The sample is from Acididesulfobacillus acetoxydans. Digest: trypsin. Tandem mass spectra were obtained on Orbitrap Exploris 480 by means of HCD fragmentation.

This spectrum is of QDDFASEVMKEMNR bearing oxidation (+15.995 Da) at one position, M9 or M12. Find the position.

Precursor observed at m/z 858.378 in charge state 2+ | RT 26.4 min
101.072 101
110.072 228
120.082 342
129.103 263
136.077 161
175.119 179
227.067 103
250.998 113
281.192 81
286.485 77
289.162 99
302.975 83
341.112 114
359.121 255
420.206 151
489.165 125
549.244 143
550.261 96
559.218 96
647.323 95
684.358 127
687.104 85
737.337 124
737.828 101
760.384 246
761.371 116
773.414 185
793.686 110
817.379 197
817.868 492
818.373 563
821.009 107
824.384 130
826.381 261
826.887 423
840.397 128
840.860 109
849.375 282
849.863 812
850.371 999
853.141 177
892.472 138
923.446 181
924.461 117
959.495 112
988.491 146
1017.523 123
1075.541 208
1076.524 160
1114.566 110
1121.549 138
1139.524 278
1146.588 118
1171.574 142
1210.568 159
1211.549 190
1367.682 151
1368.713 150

The site is M9: QDDFASEVM(ox)KEMNR. Looking at y3 at 420.206 and y4 at 549.244, the match is with M9, not with M12.

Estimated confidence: 0.98
Explained peaks: 101.072: a1 | 120.082: F immonium | 175.119: y1 | 227.067: b2-NH3 | 289.162: y2 | 341.112: b3-H2O | 359.121: b3 | 420.206: y3 | 489.165: b4-NH3 | 549.244: y4 | 559.218: b5-H2O | 760.384: y6-CH4SO | 824.384: y6 | 826.381: precursor-CH4SO^2 | 826.887: precursor-CH4SO^2 iso1 | 849.375: precursor-H2O^2 | 849.863: precursor-NH3^2 | 850.371: precursor-NH3^2 iso1 | 923.446: y7 | 988.491: y8-CH4SO | 1139.524: y9 | 1210.568: y10